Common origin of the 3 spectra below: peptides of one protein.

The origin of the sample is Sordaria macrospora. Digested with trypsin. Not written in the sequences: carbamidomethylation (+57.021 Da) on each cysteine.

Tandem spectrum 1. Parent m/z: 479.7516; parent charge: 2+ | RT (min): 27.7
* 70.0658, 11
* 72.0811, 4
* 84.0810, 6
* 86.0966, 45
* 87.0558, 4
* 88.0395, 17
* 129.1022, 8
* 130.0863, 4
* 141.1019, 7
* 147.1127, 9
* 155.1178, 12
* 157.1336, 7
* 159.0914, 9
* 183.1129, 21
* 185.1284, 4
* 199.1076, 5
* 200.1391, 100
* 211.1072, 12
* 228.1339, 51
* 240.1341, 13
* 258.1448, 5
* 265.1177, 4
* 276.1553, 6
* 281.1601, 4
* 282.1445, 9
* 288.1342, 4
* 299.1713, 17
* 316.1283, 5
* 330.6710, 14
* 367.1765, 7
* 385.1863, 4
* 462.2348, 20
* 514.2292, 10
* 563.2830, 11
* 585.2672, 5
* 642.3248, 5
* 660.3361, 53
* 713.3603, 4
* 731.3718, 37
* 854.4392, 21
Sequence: NLAPTWEK
How sure: confident
Peak annotations:
* 70.0658, 11 immonium P
* 72.0811, 4 n/a
* 84.0810, 6 immonium K-NH3
* 86.0966, 45 immonium L/I
* 87.0558, 4 a1
* 88.0395, 17 n/a
* 129.1022, 8 y1-H2O
* 130.0863, 4 y1-NH3
* 141.1019, 7 n/a
* 147.1127, 9 y1
* 155.1178, 12 n/a
* 157.1336, 7 int(LA-CO)
* 159.0914, 9 immonium W
* 183.1129, 21 n/a
* 185.1284, 4 int(LA)
* 199.1076, 5 int(PT)
* 200.1391, 100 a2
* 211.1072, 12 b2-NH3
* 228.1339, 51 b2
* 240.1341, 13 n/a
* 258.1448, 5 y2-H2O
* 265.1177, 4 n/a
* 276.1553, 6 y2
* 281.1601, 4 b3-H2O
* 282.1445, 9 y4++
* 288.1342, 4 int(TW)
* 299.1713, 17 b3
* 316.1283, 5 int(WE)
* 330.6710, 14 y5++
* 367.1765, 7 int(PTW-H2O)
* 385.1863, 4 int(PTW)
* 462.2348, 20 y3
* 514.2292, 10 int(PTWE)
* 563.2830, 11 y4
* 585.2672, 5 n/a
* 642.3248, 5 y5-H2O
* 660.3361, 53 y5
* 713.3603, 4 y6-H2O
* 731.3718, 37 y6
* 854.4392, 21 n/a

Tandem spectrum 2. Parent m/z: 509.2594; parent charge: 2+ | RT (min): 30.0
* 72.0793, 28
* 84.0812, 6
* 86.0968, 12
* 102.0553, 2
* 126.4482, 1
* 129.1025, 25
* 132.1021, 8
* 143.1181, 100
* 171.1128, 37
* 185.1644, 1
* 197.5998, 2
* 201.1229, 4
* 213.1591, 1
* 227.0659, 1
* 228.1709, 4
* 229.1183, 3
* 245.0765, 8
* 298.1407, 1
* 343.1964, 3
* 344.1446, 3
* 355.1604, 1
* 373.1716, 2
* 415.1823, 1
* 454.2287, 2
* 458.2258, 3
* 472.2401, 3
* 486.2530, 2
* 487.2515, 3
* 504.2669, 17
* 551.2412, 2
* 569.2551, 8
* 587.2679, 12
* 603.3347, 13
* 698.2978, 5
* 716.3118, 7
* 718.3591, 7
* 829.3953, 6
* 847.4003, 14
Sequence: AVEDVKDEL
How sure: confident
Peak annotations:
* 72.0793, 28 immonium V
* 84.0812, 6 immonium K-NH3
* 86.0968, 12 immonium L/I
* 102.0553, 2 immonium E
* 126.4482, 1 n/a
* 129.1025, 25 n/a
* 132.1021, 8 y1
* 143.1181, 100 a2
* 171.1128, 37 b2
* 185.1644, 1 n/a
* 197.5998, 2 n/a
* 201.1229, 4 int(VE-CO)
* 213.1591, 1 n/a
* 227.0659, 1 int(ED-H2O)
* 228.1709, 4 int(VK)
* 229.1183, 3 int(VE)
* 245.0765, 8 int(ED)
* 298.1407, 1 n/a
* 343.1964, 3 int(DVK)
* 344.1446, 3 int(VED)
* 355.1604, 1 int(KDE-H2O)
* 373.1716, 2 int(KDE)
* 415.1823, 1 b4
* 454.2287, 2 n/a
* 458.2258, 3 int(DVKD)
* 472.2401, 3 int(EDVK)
* 486.2530, 2 y4-H2O
* 487.2515, 3 n/a
* 504.2669, 17 y4
* 551.2412, 2 n/a
* 569.2551, 8 n/a
* 587.2679, 12 n/a
* 603.3347, 13 y5
* 698.2978, 5 n/a
* 716.3118, 7 n/a
* 718.3591, 7 y6
* 829.3953, 6 y7-H2O
* 847.4003, 14 y7

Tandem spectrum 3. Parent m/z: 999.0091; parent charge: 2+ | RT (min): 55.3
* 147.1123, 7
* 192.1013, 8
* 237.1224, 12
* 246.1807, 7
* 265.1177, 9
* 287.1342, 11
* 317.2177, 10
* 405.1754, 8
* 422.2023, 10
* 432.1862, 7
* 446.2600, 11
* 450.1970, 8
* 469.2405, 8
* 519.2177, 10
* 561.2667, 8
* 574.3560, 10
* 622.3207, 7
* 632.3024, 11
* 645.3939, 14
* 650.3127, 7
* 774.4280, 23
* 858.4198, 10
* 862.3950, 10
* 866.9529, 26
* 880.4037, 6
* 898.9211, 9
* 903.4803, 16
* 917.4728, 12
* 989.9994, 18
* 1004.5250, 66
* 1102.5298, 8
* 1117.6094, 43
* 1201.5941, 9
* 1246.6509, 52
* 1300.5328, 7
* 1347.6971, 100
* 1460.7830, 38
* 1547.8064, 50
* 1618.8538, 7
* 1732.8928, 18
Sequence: YTGGASLTEITEEAKEAVK
How sure: confident
Peak annotations:
* 147.1123, 7 y1
* 192.1013, 8 n/a
* 237.1224, 12 a2
* 246.1807, 7 y2
* 265.1177, 9 b2
* 287.1342, 11 int(TGGA)
* 317.2177, 10 y3
* 405.1754, 8 n/a
* 422.2023, 10 a5
* 432.1862, 7 b5-H2O
* 446.2600, 11 y4
* 450.1970, 8 b5
* 469.2405, 8 n/a
* 519.2177, 10 b6-H2O
* 561.2667, 8 n/a
* 574.3560, 10 y5
* 622.3207, 7 a7
* 632.3024, 11 b7-H2O
* 645.3939, 14 y6
* 650.3127, 7 b7
* 774.4280, 23 y7
* 858.4198, 10 n/a
* 862.3950, 10 b9-H2O
* 866.9529, 26 y17++
* 880.4037, 6 b9
* 898.9211, 9 n/a
* 903.4803, 16 y8
* 917.4728, 12 y18++
* 989.9994, 18 p-H2O++
* 1004.5250, 66 y9
* 1102.5298, 8 n/a
* 1117.6094, 43 y10
* 1201.5941, 9 n/a
* 1246.6509, 52 y11
* 1300.5328, 7 n/a
* 1347.6971, 100 y12
* 1460.7830, 38 y13
* 1547.8064, 50 y14
* 1618.8538, 7 y15
* 1732.8928, 18 y17

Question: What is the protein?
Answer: protein disulfide-isomerase (SMACR_02589, A0A8S8ZYZ5).

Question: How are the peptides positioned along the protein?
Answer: NLAPTWEK (120-127), YTGGASLTEITEEAKEAVK (222-240), AVEDVKDEL (306-314).

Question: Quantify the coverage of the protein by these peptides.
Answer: Covered: 36 of 314 residues = 11%.